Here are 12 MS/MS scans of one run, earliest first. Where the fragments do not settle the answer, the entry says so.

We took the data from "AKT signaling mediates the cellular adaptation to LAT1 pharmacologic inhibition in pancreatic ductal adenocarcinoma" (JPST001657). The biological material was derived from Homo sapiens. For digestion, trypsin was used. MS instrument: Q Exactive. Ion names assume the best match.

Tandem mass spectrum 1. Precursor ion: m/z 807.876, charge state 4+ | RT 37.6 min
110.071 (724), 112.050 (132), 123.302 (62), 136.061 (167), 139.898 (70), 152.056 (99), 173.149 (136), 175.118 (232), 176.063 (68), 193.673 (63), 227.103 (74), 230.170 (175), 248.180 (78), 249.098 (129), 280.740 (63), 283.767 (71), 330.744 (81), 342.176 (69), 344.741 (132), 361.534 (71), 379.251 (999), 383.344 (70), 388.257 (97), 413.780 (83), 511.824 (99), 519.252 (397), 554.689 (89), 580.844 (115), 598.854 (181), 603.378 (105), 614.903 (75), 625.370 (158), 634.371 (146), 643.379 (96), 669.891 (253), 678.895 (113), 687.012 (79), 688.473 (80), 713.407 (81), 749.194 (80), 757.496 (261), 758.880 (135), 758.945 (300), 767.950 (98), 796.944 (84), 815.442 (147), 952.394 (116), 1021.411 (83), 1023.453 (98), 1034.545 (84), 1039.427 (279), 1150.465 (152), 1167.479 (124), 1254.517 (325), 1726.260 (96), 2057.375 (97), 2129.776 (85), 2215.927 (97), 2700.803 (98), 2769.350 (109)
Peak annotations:
b_3-H3PO4^2: 379.251
H immonium: 110.071
y_4: 519.252
y_12: 1254.517
y_10: 1039.427
b_3-H3PO4: 757.496
b_10-H3PO4^2: 669.891
y_1: 175.118
b_8-H3PO4^2: 598.854
tag ion: 230.170
y_11-NH3: 1150.465
b_9-H3PO4^2: 634.371
b_2^2: 344.741
y_11: 1167.479
y_9: 952.394
b_6-H3PO4^2: 511.824
y_10-H2O: 1021.411
b_11-H3PO4^2: 713.407
b_2: 688.473
Top candidate: (+229.16)-TK(+229.16)S(+79.97)PPASSAASADQHSQSGSSSDNTER 98%
Explained intensity: 54%
Backbone bonds with an ion: 7 of 26
Precursor neutral mass: 3227.475 Da

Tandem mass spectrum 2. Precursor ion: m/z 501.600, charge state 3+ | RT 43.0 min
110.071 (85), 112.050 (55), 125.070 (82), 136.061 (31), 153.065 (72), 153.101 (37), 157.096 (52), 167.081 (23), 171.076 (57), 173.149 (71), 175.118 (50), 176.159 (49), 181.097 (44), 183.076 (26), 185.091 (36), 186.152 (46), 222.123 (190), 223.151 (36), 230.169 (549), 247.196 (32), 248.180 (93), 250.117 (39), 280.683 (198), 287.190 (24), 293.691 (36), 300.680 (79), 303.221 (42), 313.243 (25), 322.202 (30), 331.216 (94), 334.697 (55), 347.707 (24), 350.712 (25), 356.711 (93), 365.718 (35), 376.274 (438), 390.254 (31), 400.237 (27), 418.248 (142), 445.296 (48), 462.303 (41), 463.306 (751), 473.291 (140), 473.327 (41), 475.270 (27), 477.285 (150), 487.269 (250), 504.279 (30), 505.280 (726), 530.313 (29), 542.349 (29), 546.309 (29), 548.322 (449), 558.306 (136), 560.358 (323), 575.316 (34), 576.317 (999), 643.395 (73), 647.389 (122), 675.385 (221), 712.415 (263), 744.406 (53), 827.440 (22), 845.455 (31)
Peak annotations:
b_4: 576.317
y_2: 463.306
b_3: 505.280
tag ion: 230.169
a_4: 548.322
y_1: 376.274
y_3: 560.358
b_3-H2O: 487.269
b_5: 675.385
y_3^2: 280.683
a_3: 477.285
b_2: 418.248
b_4-H2O: 558.306
a_5: 647.389
b_1: 331.216
y_4-H3PO4: 643.395
b_6-H2O: 744.406
internal PS-CO: 157.096
y_2-H2O: 445.296
a_1: 303.221
y_2-H2O^2: 223.151
internal PS: 185.091
y_5-H3PO4^2: 365.718
b_7-H3PO4: 845.455
a_2: 390.254
y_4-H3PO4^2: 322.202
y_3-H2O: 542.349
b_2-H2O: 400.237
internal PS-H2O: 167.081
Top candidate: (+229.16)-TSSAVST(+79.97)PSK(+229.16) 95%; (+229.16)-TSSAVS(+79.97)TPSK(+229.16) 5%
These differ only in where the modification sits.
Explained intensity: 75%
Backbone bonds with an ion: 8 of 9
Precursor neutral mass: 1501.778 Da

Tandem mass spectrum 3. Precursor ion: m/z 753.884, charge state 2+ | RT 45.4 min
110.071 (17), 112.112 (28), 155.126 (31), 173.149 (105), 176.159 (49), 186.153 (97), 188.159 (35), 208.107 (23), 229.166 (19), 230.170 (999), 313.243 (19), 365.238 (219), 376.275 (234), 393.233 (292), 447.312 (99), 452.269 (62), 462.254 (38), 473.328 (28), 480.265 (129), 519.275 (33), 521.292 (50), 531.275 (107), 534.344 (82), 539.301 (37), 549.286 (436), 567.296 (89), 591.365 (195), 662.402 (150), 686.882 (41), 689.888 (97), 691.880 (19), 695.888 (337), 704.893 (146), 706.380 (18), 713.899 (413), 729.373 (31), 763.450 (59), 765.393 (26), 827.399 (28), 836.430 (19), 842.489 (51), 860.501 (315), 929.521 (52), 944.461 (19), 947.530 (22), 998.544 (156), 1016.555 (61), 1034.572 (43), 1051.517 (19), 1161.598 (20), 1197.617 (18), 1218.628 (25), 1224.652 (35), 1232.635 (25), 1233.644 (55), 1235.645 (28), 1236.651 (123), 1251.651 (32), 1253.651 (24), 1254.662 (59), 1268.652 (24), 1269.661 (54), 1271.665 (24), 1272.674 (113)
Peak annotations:
tag ion: 230.170
b_3-H3PO4: 549.286
y_7: 860.501
b_1: 393.233
y_1: 376.275
a_1: 365.238
y_4: 591.365
y_5: 662.402
precursor-H3PO4^2: 704.893
b_2: 480.265
y_2: 447.312
y_3: 534.344
a_2: 452.269
y_9-H3PO4: 1016.555
y_6: 763.450
y_8-H3PO4: 929.521
y_7-H2O: 842.489
b_2-H2O: 462.254
Top candidate: (+229.16)-YSS(+79.97)PTAGSAK(+229.16) 98%
Explained intensity: 57%
Backbone bonds with an ion: 9 of 9
Precursor neutral mass: 1505.753 Da

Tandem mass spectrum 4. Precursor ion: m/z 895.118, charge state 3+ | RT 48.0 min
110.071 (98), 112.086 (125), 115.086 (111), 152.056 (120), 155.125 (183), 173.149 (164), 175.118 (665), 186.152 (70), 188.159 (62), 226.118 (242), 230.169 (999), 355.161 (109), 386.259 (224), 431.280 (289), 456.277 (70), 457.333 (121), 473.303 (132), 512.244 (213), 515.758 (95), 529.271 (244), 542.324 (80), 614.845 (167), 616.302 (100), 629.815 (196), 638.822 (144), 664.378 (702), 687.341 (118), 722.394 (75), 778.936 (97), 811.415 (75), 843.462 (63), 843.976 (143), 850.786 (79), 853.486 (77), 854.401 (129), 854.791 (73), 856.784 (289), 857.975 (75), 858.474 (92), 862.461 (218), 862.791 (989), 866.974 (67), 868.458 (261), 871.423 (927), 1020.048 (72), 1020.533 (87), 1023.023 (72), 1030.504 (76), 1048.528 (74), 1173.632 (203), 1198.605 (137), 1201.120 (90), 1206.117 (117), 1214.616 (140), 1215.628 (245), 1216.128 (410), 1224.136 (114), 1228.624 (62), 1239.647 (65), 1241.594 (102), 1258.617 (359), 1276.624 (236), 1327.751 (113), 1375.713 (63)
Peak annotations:
tag ion: 230.169
y_8: 871.423
y_10^2: 664.378
y_1: 175.118
b_10-H3PO4: 1258.617
y_4: 529.271
precursor-H3PO4^3: 862.461
y_4-NH3: 512.244
b_10-H3PO4^2: 629.815
y_9^2: 614.845
b_2: 473.303
y_8-NH3: 854.401
R-NH3 immonium: 112.086
y_6: 687.341
y_10: 1327.751
internal PQE: 355.161
y_5: 616.302
b_8-H3PO4^2: 515.758
b_12-H3PO4^2 M+1: 858.474
b_3-H3PO4: 542.324
b_8-H3PO4: 1030.504
b_12-H3PO4^2: 857.975
b_2-NH3: 456.277
Top candidate: (+229.16)-SRS(+79.97)GSSQELDVK(+229.16)PSASPQER 50%; (+229.16)-SRSGS(+79.97)SQELDVK(+229.16)PSASPQER 25%; (+229.16)-SRSGSS(+79.97)QELDVK(+229.16)PSASPQER 20%
These differ only in where the modification sits.
Precursor neutral mass: 2682.332 Da

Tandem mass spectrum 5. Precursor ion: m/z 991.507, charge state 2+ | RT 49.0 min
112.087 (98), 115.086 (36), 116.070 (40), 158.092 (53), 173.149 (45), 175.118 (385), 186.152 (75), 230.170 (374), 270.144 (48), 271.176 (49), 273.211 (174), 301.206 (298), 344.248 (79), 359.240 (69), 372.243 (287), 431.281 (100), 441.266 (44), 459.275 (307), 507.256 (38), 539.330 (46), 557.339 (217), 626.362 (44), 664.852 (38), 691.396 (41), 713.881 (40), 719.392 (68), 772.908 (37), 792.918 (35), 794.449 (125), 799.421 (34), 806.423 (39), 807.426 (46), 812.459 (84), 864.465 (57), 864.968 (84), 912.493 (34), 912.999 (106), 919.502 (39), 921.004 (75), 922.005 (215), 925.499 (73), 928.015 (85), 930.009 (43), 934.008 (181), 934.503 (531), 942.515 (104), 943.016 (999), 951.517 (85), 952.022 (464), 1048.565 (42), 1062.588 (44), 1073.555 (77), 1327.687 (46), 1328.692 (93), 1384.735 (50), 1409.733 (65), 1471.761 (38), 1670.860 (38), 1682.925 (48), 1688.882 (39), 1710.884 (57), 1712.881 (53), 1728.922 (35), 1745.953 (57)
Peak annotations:
y_1: 175.118
tag ion: 230.170
b_3: 459.275
b_1: 301.206
b_2: 372.243
y_5: 557.339
a_1: 273.211
y_8-H3PO4: 794.449
precursor-H3PO4^2: 942.515
a_3: 431.281
R-NH3 immonium: 112.087
y_12-H3PO4: 1328.692
a_2: 344.248
b_8-NH3: 1073.555
y_3: 359.240
b_5: 719.392
y_1-NH3: 158.092
y_2-NH3: 271.176
internal PTA: 270.144
y_5-H2O: 539.330
b_11-H3PO4: 1327.687
y_6-H3PO4: 626.362
b_3-H2O: 441.266
a_5: 691.396
b_6: 806.423
y_12-H3PO4^2: 664.852
Top candidate: (+229.16)-AASPYSQRPAS(+79.97)PTAIR 99%
Explained intensity: 44%
Backbone bonds with an ion: 8 of 15
Precursor neutral mass: 1980.999 Da

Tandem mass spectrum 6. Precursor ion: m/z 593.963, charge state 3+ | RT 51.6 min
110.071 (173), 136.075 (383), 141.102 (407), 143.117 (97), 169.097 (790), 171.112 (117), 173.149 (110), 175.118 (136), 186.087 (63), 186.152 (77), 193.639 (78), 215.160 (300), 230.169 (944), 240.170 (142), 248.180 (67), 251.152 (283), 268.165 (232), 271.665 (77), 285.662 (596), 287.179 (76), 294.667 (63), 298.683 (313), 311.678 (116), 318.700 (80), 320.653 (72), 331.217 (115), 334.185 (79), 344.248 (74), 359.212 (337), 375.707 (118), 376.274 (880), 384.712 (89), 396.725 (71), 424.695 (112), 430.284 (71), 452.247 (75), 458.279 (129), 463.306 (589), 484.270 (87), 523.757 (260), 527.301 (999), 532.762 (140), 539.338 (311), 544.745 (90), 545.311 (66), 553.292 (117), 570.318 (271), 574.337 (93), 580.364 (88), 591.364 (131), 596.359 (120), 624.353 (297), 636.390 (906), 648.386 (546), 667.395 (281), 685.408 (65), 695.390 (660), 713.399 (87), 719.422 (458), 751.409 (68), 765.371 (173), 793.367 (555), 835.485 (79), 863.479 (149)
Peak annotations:
tag ion: 230.169
y_3: 636.390
y_1: 376.274
b_3-H3PO4^2: 285.662
Y immonium: 136.075
y_2: 539.338
b_2^2: 251.152
b_3-H3PO4: 570.318
b_7-H3PO4^2: 523.757
b_5-H2O^2: 424.695
b_5-H3PO4^2: 384.712
b_2-NH3: 484.270
y_3^2: 318.700
b_4-H3PO4^2: 334.185
b_1^2: 193.639
Top candidate: (+229.16)-RDS(+79.97)PTYDPYK(+229.16) 98%
Explained intensity: 34%
Backbone bonds with an ion: 5 of 9
Precursor neutral mass: 1778.867 Da

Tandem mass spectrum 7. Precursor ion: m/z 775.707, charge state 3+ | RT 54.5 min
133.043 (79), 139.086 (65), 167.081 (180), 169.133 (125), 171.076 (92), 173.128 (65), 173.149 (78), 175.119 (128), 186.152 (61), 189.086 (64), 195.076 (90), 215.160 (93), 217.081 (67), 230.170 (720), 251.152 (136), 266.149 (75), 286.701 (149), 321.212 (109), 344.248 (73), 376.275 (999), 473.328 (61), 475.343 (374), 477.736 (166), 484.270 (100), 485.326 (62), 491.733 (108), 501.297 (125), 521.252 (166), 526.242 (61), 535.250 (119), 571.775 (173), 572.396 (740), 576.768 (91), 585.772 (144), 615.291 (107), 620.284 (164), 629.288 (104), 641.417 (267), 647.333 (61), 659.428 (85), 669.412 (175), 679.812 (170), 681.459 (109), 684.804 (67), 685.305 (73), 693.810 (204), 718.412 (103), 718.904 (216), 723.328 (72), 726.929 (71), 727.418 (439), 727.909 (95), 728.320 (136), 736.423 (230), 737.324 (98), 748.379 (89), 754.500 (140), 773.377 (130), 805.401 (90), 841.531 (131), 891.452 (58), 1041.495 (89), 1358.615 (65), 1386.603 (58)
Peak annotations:
y_1: 376.275
y_3: 572.396
tag ion: 230.170
y_2: 475.343
y_4-H3PO4: 641.417
b_10^2: 693.810
b_9-H2O^2: 620.284
y_3^2: 286.701
b_8^2: 585.772
y_5-H3PO4: 754.500
b_2^2: 251.152
b_11-H2O^2: 728.320
y_6-H3PO4: 841.531
b_2: 501.297
b_7^2: 535.250
y_4-H3PO4^2: 321.212
b_6^2: 491.733
b_9^2: 629.288
b_2-NH3: 484.270
b_11^2: 737.324
internal ST-H2O: 171.076
b_8-H2O^2: 576.768
b_5-NH3: 805.401
b_4-NH3: 748.379
C(cam) immonium: 133.043
b_10-H2O^2 M+1: 685.305
b_10-H2O^2: 684.804
internal SE: 217.081
a_10: 1358.615
internal ST: 189.086
b_7-H2O^2: 526.242
b_3-NH3: 647.333
b_10: 1386.603
Top candidate: (+229.16)-RDYTGC(+57.02)STSESLS(+79.97)PVK(+229.16) 85%; something unlisted 15%
Explained intensity: 61%
Backbone bonds with an ion: 10 of 15
Precursor neutral mass: 2324.099 Da

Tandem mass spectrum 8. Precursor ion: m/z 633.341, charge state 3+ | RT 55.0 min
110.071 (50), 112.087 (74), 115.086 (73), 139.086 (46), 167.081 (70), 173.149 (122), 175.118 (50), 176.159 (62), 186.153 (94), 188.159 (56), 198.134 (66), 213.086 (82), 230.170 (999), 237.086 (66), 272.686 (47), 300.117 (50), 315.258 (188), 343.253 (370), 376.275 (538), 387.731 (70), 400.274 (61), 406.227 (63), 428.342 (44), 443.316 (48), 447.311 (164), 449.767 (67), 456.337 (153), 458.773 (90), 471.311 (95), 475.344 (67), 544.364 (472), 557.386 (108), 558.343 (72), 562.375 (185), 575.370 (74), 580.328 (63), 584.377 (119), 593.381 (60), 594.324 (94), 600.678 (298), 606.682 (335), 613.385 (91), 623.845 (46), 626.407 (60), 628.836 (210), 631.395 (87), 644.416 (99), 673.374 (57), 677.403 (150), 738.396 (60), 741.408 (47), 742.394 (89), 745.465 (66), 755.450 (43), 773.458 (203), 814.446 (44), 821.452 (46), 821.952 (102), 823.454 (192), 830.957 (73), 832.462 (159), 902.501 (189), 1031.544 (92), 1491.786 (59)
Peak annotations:
tag ion: 230.170
y_1: 376.275
y_3: 544.364
b_1: 343.253
precursor-H3PO4^3: 600.678
b_9-H3PO4^2: 628.836
b_5: 773.458
b_6: 902.501
a_1: 315.258
y_2: 447.311
b_2: 456.337
b_3: 557.386
b_4: 644.416
b_8^2: 594.324
b_7: 1031.544
y_4-H3PO4: 613.385
R-NH3 immonium: 112.087
y_6-H3PO4^2: 449.767
a_5: 745.465
b_4-H2O: 626.407
y_3^2: 272.686
a_2: 428.342
b_5-H2O: 755.450
Top candidate: (+229.16)-LITSEEERS(+79.97)PAK(+229.16) 99%
Explained intensity: 57%
Backbone bonds with an ion: 11 of 11
Precursor neutral mass: 1897.001 Da

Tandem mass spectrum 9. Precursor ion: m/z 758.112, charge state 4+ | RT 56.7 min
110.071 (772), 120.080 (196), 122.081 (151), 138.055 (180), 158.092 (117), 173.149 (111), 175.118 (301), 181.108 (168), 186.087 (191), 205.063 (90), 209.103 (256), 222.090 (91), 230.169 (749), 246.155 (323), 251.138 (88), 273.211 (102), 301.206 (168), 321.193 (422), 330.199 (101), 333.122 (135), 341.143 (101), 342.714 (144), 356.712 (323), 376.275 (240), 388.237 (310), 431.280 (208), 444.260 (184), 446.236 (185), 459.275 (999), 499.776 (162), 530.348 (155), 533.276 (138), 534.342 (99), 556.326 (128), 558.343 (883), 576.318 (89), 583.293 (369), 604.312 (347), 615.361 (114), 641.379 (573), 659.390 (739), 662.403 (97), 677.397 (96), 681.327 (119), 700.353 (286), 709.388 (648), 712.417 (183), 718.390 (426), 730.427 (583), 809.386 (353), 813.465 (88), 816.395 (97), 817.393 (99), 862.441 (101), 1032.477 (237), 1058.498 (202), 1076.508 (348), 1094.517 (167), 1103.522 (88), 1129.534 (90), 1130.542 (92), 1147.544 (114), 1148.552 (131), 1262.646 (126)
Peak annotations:
b_3: 459.275
b_4: 558.343
H immonium: 110.071
tag ion: 230.169
b_5: 659.390
b_6: 730.427
b_5-H2O: 641.379
y_5: 583.293
y_7: 809.386
y_10-H3PO4: 1076.508
y_2: 246.155
b_2: 388.237
y_1: 175.118
internal HA: 209.103
a_3: 431.280
internal GQ: 186.087
y_4: 446.236
b_6-H2O: 712.417
internal HA-CO: 181.108
b_1: 301.206
a_4: 530.348
internal M(+15.99)GQ: 333.122
y_11-H3PO4 M+1: 1148.552
b_11: 1262.646
y_1-NH3: 158.092
y_11-H3PO4: 1147.544
a_1: 273.211
internal M(+15.99)G: 205.063
b_7-CH4SO: 813.465
Top candidate: (+229.16)-ASAVTAM(+15.99)GQLSSQGLHAPTS(+79.97)PEHAEAR 75%; (+229.16)-ASAVTAM(+15.99)GQLSSQGLHAPT(+79.97)SPEHAEAR 10%; (+229.16)-ASAVTAM(+15.99)GQLSS(+79.97)QGLHAPTSPEHAEAR 5%; (+229.16)-ASAVTAM(+15.99)GQLS(+79.97)SQGLHAPTSPEHAEAR 5%
These differ only in where the modification sits.
Precursor neutral mass: 3028.419 Da

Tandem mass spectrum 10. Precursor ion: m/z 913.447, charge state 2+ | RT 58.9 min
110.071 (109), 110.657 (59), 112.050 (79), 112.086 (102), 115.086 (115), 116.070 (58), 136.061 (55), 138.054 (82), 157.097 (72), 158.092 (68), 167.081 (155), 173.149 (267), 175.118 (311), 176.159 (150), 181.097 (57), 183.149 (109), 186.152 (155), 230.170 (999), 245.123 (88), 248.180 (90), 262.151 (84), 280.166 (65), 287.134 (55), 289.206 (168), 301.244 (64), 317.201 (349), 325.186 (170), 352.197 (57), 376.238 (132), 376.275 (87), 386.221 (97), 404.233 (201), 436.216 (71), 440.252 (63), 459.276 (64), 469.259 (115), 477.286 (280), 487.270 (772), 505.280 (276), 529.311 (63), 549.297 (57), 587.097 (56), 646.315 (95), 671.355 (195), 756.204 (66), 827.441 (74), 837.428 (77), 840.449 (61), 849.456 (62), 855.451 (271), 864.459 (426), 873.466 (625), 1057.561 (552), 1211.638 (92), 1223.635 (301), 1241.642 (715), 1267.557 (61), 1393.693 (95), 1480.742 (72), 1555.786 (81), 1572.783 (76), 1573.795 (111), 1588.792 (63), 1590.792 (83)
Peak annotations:
tag ion: 230.170
b_3-H2O: 487.270
y_10: 1057.561
precursor-H3PO4^2: 864.459
b_1: 317.201
y_1: 175.118
y_12-H3PO4: 1223.635
a_3: 477.286
b_3: 505.280
b_2: 404.233
b_5-H3PO4: 671.355
internal PLN: 325.186
a_1: 289.206
a_2: 376.238
R-NH3 immonium: 112.086
b_2-H2O: 386.221
y_6-NH3: 646.315
y_2-NH3: 245.123
y_2: 262.151
y_4: 436.216
y_1-NH3: 158.092
y_5: 549.297
Top candidate: (+229.16)-SSTPS(+79.97)PSPLNLSSSR 85%; (+229.16)-SST(+79.97)PSPSPLNLSSSR 10%
These differ only in where the modification sits.
Explained intensity: 54%
Backbone bonds with an ion: 8 of 14
Precursor neutral mass: 1824.879 Da

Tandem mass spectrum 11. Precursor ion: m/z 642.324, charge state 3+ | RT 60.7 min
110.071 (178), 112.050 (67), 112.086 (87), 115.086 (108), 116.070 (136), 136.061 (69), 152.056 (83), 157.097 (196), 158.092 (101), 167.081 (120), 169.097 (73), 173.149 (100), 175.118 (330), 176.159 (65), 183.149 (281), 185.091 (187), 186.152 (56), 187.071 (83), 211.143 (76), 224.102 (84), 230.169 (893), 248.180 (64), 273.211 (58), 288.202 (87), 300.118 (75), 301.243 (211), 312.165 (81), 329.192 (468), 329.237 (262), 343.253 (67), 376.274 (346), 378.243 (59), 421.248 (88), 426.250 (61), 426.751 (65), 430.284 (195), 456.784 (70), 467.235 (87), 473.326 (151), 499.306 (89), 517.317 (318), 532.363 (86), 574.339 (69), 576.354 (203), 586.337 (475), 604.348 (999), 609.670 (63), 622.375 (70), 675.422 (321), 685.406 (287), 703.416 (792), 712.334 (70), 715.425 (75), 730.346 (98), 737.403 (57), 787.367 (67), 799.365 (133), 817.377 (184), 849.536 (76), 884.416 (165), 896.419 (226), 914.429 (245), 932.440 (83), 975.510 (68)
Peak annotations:
b_4: 604.348
tag ion: 230.169
b_5: 703.416
b_4-H2O: 586.337
y_3: 329.192
y_1: 175.118
a_5: 675.422
b_3: 517.317
b_5-H2O: 685.406
internal PL-CO: 183.149
b_1: 329.237
y_10-H3PO4: 914.429
a_1: 301.243
a_4: 576.354
internal PS-CO: 157.097
b_2: 430.284
internal PS: 185.091
y_9-H3PO4: 817.377
internal PS-H2O: 167.081
y_1-NH3: 158.092
y_8-H3PO4: 730.346
b_3-H2O: 499.306
R-NH3 immonium: 112.086
y_3-NH3: 312.165
internal PL: 211.143
Top candidate: (+229.16)-VTSSVPLPSGSTSS(+79.97)PGR 60%; (+229.16)-VTSSVPLPSGSTS(+79.97)SPGR 10%; (+229.16)-VTSSVPLPSGS(+79.97)TSSPGR 10%; (+229.16)-VTSSVPLPSGST(+79.97)SSPGR 10%
These differ only in where the modification sits.
Precursor neutral mass: 1923.950 Da

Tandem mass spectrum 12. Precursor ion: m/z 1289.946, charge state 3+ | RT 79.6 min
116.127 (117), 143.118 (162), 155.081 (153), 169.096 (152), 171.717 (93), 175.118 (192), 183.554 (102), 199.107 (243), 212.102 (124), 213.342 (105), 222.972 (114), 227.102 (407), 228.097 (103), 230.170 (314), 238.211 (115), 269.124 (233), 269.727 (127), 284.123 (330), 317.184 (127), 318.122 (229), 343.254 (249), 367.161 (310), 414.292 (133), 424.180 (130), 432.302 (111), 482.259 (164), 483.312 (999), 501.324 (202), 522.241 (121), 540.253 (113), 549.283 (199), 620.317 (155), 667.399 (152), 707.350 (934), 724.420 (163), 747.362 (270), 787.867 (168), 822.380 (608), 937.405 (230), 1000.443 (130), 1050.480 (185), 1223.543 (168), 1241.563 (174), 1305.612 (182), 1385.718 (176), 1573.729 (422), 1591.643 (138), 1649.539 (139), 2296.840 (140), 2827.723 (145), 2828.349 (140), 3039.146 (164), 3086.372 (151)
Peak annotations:
b_3-H3PO4: 483.312
y_6: 707.350
y_16: 1573.729
internal PE: 227.102
internal PEG: 284.123
tag ion: 230.170
b_5-H2O: 747.362
b_1: 343.254
internal PE-CO: 199.107
internal PGGG: 269.124
y_8: 937.405
y_2-NH3: 318.122
y_4: 549.283
y_1: 175.118
y_9: 1050.480
y_12: 1305.612
b_13-H3PO4: 1385.718
b_11: 1241.563
b_11-H2O: 1223.543
b_6-H3PO4: 724.420
y_5: 620.317
internal PG: 155.081
internal AP: 169.096
b_5-H3PO4: 667.399
b_2: 414.292
internal PGG: 212.102
Top candidate: (+229.16)-LAS(+79.97)PSGSTSSGLEVVAPEGTSAPGGGPGTLDDSATIC(+57.02)R 65%; (+229.16)-LASPS(+79.97)GSTSSGLEVVAPEGTSAPGGGPGTLDDSATIC(+57.02)R 10%; something unlisted 25%
These differ only in where the modification sits.
Precursor neutral mass: 3866.816 Da